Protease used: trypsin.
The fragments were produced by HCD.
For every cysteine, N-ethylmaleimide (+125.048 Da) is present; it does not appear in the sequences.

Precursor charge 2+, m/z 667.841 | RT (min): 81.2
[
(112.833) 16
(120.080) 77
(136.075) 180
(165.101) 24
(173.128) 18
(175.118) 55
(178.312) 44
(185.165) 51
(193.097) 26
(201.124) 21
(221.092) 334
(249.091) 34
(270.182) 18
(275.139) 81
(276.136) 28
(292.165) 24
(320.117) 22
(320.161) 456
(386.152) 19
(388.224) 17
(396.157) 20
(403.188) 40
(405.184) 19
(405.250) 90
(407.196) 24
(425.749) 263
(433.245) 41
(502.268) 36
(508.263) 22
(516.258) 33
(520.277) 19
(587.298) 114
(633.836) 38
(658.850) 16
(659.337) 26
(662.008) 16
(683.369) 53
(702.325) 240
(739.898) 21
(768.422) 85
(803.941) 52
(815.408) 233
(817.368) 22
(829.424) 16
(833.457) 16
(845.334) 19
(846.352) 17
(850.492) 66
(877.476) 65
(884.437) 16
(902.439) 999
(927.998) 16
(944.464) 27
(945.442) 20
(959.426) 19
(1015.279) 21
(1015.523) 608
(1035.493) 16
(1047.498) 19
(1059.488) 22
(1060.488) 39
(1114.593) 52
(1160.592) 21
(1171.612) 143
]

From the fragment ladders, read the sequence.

The neutral mass of the precursor (m/z 667.841, 2+) is 1333.667 Da.

y-ion series, C-terminus onward, starting at 19.018 (water plus a proton):
y1 175.118: +156.100 = R
y3 516.258: +341.140 = a gap that may be C(+125.05) + L/I (this step gives no order)
y4 587.298: +71.040 = A
y5 702.325: +115.027 = D
y6 815.408: +113.083 = L/I
y7 902.439: +87.031 = S
y8 1015.523: +113.084 = L/I
y9 1114.593: +99.070 = V
y10 1171.612: +57.019 = G
Step from the final y ion to the whole peptide (MH+): 163.06 = Y

b series read N-terminus first; origin at a proton (1.007):
b2 221.092: +220.085 = a gap that may be G + Y (this step gives no order)
b3 320.161: +99.069 = V
b4 433.245: +113.084 = L/I
b5 520.277: +87.032 = S

From these steps alone: YGVLSLDA[341.140 Da]R. Read L as L or I.

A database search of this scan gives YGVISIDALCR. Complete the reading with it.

Gap 341.140 -> LC(+125.05) (341.141)
Whole peptide: calculated 1333.670 Da, measured 1333.667.

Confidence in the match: high
Ions assigned:
136.075: imm. Y
173.128: internal-IS-CO
175.118: y1
193.097: a2
201.124: internal-IS
221.092: b2
270.182: internal-GVI
292.165: a3
320.161: b3
386.152: y2-NH3
405.250: a4
433.245: b4
502.268: b5-H2O
508.263: y8^2
516.258: y3
520.277: b5
587.298: y4
702.325: y5
815.408: y6
884.437: y7-H2O
902.439: y7
1015.523: y8
1114.593: y9
1171.612: y10